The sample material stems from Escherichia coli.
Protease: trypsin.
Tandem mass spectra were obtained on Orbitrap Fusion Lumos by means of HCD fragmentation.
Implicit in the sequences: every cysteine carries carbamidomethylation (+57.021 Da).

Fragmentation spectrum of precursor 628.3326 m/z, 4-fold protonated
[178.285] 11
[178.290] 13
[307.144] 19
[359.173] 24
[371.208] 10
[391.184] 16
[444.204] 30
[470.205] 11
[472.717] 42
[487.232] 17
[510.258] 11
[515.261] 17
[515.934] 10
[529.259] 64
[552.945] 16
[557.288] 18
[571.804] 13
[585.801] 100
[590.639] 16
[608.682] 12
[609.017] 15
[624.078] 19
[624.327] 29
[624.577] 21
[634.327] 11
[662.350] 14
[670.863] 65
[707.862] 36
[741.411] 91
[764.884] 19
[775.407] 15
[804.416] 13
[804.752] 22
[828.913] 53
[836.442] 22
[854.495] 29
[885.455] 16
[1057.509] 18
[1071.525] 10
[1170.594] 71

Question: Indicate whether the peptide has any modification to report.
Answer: No.

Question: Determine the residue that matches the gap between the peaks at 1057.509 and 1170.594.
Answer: The observed gap, 113.085, agrees with the residue mass of leucine or isoleucine (L/I), 113.084.

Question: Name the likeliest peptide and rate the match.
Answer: VSGDRHEYLIPFNQLLAIHCK (prob. 0.99)

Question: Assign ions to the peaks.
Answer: 307.144 [y2], 359.173 [internal-PFN], 371.208 [y6^2], 391.184 [b7^2], 444.204 [y3], 472.717 [b8^2], 487.232 [internal-PFNQ], 510.258 [b13^3], 515.261 [b5], 529.259 [b9^2], 552.945 [b14^3], 557.288 [y4], 585.801 [b10^2], 590.639 [b15^3], 624.078 [p-17^4], 624.327 [p-17^4 M+1], 624.577 [p-17^4 M+2], 634.327 [b11^2], 662.350 [y11-17^2], 670.863 [y11^2], 707.862 [b12^2], 741.411 [y6], 764.884 [b13^2], 775.407 [y19^3], 804.416 [y20^3], 804.752 [y20^3 M+1], 828.913 [b14^2], 854.495 [y7], 885.455 [b15^2], 1057.509 [b9], 1170.594 [b10]

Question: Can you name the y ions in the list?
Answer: y2, y3, y4, y6, y7, y11, y19 and y20.

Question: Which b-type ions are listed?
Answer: b5, b7, b8, b9, b10, b11, b12, b13, b14 and b15.

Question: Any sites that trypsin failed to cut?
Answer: n = 1; after R5.